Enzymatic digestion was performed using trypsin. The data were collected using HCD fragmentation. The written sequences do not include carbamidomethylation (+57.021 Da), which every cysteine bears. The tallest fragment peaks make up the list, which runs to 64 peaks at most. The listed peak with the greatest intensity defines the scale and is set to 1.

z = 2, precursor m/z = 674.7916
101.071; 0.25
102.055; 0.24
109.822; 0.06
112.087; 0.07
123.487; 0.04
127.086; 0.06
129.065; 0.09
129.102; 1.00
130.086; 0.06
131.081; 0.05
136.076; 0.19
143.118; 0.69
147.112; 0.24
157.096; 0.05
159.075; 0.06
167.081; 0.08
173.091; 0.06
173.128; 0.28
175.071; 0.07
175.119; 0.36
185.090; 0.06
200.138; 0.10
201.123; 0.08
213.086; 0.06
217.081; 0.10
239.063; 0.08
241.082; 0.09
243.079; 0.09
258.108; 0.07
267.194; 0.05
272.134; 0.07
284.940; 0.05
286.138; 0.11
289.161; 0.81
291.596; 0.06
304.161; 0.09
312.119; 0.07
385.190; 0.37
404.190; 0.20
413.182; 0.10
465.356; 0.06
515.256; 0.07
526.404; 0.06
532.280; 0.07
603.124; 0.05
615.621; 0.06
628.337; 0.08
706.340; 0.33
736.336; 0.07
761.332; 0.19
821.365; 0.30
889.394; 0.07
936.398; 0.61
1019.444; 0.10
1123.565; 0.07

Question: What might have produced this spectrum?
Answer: [Gln->pyro-Glu]-QMGIDDSSKDNR
How sure: near certain, 99%
Close rivals: none in contention

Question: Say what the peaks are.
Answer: Imm-Q at 101.071, Imm-R-NH3 at 112.087, y1 at 175.119, b2 at 243.079, y2-NH3 at 272.134, internal-GID at 286.138, y2 at 289.161, a4 at 385.190, y3 at 404.190, b4 at 413.182, y4-NH3 at 515.256, y4 at 532.280, y6 at 706.340, y7 at 821.365, y8 at 936.398

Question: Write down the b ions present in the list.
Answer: b2 and b4.